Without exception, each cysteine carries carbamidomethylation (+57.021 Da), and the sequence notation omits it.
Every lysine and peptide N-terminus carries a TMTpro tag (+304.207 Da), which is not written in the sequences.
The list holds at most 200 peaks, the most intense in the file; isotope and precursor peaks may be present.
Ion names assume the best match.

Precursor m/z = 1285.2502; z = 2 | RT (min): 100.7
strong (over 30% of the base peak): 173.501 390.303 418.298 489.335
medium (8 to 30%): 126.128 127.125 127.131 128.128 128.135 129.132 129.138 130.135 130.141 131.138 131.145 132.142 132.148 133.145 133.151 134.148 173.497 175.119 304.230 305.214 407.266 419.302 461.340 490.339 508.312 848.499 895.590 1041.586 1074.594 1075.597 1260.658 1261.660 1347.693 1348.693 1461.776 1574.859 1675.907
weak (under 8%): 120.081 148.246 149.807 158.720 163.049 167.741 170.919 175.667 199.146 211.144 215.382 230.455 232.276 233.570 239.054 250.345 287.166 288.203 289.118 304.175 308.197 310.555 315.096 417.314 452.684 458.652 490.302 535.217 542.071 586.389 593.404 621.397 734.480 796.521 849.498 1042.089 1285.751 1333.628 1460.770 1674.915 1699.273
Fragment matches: b1 418.298, b2 489.335, a1 390.303, whole tag 305.214, tag reporter 126.128, tag reporter 133.145, tag reporter 127.125, tag reporter 127.131, tag reporter 128.135, tag reporter 129.138, tag reporter 130.141, tag reporter 128.128, PPLV internal 407.266, tag reporter 132.142, tag reporter 133.151, tag reporter 134.148, b2 isotope 490.339, y9 1074.594, tag reporter 129.132, tag reporter 132.148, y1 175.119, tag reporter 131.138, tag reporter 130.135, y9 isotope 1075.597, y11 isotope 1261.660, b6 895.590, y7 848.499, y13 isotope 1461.776, a2 461.340, PPLVT internal 508.312, y12 1347.693, b1 isotope 419.302, y11 1260.658, y15 isotope 1675.907, tag reporter 131.145, PPL internal 308.197, b3 586.389, y15 1674.915, PL internal 211.144, y13 1460.770, PPLVTL internal 621.397, b5 796.521, y7 isotope 849.498, y2 288.203
Likeliest peptide: LAPPLVTLLSGEPEVQYVALR, 0.99
Mods: only the fixed ones | Chemical formula: C113[13C]7H198N26[15N]2O33 | Precursor mass error: +0.3 ppm | Matched intensity: 76% | Bonds covered: 12 of 20 | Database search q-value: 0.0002 | Measured neutral mass: 2568.486 Da

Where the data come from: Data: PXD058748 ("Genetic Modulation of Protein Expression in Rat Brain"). Sample organism: Rattus norvegicus. Recorded for this sample: material: whole brain. Digested with trypsin. Spectra were recorded on Orbitrap Fusion using HCD fragmentation.